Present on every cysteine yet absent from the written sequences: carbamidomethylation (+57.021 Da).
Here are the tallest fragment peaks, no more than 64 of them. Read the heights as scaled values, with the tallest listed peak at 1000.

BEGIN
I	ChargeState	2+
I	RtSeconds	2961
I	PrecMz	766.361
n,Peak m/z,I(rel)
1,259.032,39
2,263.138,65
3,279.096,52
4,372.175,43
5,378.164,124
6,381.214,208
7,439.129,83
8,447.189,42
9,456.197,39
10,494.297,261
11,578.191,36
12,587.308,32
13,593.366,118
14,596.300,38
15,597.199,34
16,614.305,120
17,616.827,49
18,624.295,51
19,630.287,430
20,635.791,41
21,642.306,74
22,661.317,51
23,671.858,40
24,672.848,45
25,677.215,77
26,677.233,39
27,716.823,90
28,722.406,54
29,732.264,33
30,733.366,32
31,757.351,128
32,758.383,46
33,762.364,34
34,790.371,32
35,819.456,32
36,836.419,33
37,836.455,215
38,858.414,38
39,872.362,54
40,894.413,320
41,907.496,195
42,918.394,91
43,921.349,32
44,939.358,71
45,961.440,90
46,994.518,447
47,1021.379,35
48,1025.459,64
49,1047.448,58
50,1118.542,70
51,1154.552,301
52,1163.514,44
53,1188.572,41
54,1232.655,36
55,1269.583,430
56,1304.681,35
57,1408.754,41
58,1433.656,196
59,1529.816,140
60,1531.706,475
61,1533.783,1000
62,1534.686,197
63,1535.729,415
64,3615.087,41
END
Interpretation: VYDCSANEVISFK [99%]
Modified residues: only the fixed ones | Calculated monoisotopic mass: 1530.7024 Da | Backbone bonds with an ion: 10 of 12 | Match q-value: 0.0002
Assigned peaks: 381.214 (y3); 494.297 (y4); 593.366 (y5); 722.406 (y6); 836.455 (y7); 907.496 (y8); 994.518 (y9); 1154.552 (y10); 1269.583 (y11); 716.823 (y12++); 263.138 (b2); 378.164 (b3); 939.358 (b8); 921.349 (b8-H2O); 1021.379 (b9-NH3); 757.351 (precursor-H2O++); 1531.706 (precursor); 439.129 (int(YDC))

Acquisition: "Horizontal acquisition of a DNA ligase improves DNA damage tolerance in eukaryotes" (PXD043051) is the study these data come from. In terms of species, the sample is from Adineta vaga. The sample: material: whole animal soluble protein extract. The digestion used trypsin. Spectra from timsTOF Pro.